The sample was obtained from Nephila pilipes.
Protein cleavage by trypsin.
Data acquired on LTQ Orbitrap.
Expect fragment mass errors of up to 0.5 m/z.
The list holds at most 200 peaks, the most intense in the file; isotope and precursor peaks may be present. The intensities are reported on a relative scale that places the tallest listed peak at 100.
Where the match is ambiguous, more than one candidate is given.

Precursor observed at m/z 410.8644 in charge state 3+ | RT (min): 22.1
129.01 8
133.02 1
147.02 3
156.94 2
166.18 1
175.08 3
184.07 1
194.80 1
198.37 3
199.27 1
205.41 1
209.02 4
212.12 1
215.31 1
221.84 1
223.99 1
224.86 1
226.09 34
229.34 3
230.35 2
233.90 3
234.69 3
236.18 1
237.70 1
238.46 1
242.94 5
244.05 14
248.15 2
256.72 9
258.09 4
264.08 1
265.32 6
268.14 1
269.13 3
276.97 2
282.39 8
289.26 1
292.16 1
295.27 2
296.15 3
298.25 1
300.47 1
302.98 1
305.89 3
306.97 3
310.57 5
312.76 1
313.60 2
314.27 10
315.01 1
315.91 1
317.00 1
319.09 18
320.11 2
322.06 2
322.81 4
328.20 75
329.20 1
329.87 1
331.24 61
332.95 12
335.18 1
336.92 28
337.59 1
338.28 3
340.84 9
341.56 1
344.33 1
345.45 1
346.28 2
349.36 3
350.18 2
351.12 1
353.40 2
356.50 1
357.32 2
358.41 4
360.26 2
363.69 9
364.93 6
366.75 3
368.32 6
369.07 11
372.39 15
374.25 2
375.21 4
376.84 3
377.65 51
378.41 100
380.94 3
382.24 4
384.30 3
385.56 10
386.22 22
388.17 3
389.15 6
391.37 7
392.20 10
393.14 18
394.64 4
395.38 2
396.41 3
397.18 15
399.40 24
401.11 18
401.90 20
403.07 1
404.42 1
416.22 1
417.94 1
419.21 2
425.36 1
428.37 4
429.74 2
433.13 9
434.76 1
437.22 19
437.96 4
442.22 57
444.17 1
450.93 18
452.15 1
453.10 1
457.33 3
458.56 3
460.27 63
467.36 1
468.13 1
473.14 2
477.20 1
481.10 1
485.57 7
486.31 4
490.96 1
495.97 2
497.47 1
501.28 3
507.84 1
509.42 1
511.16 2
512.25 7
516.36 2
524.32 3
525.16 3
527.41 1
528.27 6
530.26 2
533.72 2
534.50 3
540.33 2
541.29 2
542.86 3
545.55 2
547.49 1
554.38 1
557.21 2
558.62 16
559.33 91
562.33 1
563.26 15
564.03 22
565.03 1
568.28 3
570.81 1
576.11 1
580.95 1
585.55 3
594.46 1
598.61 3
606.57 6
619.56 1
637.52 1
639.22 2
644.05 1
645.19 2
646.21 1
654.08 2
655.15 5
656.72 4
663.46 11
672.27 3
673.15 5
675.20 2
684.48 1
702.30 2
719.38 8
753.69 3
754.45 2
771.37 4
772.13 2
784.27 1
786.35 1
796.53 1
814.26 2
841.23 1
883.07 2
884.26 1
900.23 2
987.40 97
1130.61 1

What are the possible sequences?
DKNGPC(cam)VEPSK
Probability correct: 99%

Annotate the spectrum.
* 987.40 = y9
* 559.33 = y5
* 460.27 = y4
* 331.24 = y3
* 377.65 = b7-18^2+ or b7-17^2+
* 226.09 = b2-18
* 336.92 = b6^2+
* 386.22 = b7^2+
* 437.22 = y8^2+
* 450.93 = b8^2+
* 558.62 = y10^2+
* 397.18 = b4-18
* 244.05 = b2
* 314.27 = y3-17
* 256.72 = b5^2+
* 719.38 = y6
* 512.25 = b5
* 771.37 = b7
* 672.27 = b6
* 542.86 = b10^2+

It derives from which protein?
Papilin (X975_21234, A0A8X6QDY1), residues 70 to 80.

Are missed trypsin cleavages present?
After K2; 1 in total.